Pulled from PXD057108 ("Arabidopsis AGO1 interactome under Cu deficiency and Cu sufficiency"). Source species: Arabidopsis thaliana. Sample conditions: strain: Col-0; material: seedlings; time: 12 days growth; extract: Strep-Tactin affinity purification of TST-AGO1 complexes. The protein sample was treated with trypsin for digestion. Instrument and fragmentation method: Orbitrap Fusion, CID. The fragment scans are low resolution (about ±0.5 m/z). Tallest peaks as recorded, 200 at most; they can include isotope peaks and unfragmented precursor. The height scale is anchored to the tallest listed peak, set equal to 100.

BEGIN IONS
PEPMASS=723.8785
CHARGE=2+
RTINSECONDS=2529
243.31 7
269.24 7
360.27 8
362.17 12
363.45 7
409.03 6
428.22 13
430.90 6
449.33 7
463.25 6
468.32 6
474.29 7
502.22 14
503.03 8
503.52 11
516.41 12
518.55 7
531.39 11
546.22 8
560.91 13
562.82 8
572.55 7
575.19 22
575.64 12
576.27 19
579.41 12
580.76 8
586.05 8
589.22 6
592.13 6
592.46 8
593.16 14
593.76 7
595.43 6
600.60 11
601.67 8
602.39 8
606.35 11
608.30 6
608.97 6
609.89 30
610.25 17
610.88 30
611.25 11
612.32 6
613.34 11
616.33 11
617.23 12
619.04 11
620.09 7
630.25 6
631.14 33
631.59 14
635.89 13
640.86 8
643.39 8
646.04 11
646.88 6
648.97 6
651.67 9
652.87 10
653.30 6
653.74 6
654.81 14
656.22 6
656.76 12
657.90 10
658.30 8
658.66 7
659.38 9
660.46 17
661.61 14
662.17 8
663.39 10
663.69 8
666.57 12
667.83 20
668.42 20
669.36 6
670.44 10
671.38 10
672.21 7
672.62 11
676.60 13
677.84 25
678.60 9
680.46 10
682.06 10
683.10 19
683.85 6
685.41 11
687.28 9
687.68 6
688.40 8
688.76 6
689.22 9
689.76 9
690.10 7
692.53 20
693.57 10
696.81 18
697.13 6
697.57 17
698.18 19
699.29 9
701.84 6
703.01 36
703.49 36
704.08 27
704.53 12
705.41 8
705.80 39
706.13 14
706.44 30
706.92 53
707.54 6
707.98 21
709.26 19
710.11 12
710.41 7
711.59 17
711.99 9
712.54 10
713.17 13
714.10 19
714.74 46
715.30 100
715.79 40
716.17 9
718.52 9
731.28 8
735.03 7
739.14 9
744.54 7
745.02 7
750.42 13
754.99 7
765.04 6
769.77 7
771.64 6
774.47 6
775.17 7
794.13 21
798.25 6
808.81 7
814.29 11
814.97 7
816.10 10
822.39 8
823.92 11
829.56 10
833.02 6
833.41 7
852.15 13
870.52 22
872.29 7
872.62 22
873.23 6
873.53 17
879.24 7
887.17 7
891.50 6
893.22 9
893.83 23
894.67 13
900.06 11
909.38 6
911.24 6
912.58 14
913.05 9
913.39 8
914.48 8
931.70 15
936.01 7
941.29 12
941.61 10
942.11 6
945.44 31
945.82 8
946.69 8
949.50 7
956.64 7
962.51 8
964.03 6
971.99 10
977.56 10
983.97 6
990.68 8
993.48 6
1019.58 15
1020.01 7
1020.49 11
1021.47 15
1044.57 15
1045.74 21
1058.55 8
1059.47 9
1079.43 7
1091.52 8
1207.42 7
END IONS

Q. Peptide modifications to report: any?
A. The answer is no.

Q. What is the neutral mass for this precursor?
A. From (m/z − 1.00728) × 2 we get 1445.742 Da.

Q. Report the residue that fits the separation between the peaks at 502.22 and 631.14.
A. Spacing 128.92 -> glutamate (E), residue mass 129.04.

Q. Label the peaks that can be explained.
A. 575.19 = y5, 703.01 = y6, 945.44 = y8, 1044.57 = y9, 502.22 = b5, 631.14 = b6, 872.29 = b8, 1058.55 = b10, 714.74 = parent-H2O++

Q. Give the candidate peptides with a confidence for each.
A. SSEVVEIQGETLR, probability 0.99

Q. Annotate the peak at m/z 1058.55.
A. The ion observed at m/z 1058.55 is b10. It represents the first 10 residues (SSEVVEIQGE), charge 1+.

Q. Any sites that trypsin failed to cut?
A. The peptide contains none.

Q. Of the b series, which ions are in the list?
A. b5, b6, b8 and b10.

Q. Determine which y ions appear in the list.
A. y5, y6, y8 and y9.